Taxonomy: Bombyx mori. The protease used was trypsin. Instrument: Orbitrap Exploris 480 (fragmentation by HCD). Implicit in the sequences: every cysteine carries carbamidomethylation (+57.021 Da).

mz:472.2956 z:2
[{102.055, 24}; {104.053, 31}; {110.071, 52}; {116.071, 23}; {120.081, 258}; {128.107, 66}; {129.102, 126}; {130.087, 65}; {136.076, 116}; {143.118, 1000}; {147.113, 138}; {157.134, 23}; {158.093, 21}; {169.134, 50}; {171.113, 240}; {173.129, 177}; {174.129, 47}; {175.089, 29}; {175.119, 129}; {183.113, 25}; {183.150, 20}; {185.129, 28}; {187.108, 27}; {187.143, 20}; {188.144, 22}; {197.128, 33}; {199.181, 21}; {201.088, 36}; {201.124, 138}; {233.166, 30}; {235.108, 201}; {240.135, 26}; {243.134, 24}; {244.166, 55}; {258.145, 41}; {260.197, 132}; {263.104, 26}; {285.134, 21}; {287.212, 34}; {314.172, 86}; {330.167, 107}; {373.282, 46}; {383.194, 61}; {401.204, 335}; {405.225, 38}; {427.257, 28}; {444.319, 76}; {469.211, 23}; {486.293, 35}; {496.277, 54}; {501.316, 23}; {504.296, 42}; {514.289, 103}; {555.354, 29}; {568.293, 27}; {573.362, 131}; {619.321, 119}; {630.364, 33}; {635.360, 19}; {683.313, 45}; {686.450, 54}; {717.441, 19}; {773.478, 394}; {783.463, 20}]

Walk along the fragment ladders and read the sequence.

For precursor m/z 472.2956 and charge 2+: neutral mass 942.577 Da.

y ladder, read from the C-terminal end, beginning with water plus a proton (19.018):
y1 147.113: +128.095 = K
y2 260.197: +113.084 = L/I
y3 373.282: +113.085 = L/I
y4 444.319: +71.037 = A
y5 573.362: +129.043 = E
y6 686.450: +113.088 = L/I
y7 773.478: +87.028 = S
How far from the last y ion to MH+? 170.11 = possibly A + V, or G + L/I (order not shown)

We read the b series from the N-terminus, starting from a proton (1.007):
b2 171.113: +170.106 = possibly A + V, or G + L/I (order not shown)
b3 258.145: +87.032 = S

Result: [170.106]SLEALLK, incomplete where a mass is shown. I and L are not distinguished.

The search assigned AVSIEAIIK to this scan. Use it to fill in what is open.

AV accounts for the 170.106 gap (calc. 170.106).
Calculated mass 942.575 Da; observed 942.577 Da.

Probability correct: 0.99
Peak assignments:
immonium E 102.055
y1-H2O 129.102
y1-NH3 130.087
a2 143.118
y1 147.113
int(AI-CO) 157.134
b2 171.113
int(SI-CO) 173.129
int(SI-H2O) 183.113
int(AI) 185.129
int(VS) 187.108
int(EA) 201.088
int(SI) 201.124
b3-H2O 240.135
int(IE) 243.134
b3 258.145
y2 260.197
int(IEA) 314.172
int(SIE) 330.167
y3 373.282
int(SIEA) 401.204
int(IEAI) 427.257
y4 444.319
y5-H2O 555.354
y5 573.362
y6 686.450
y7 773.478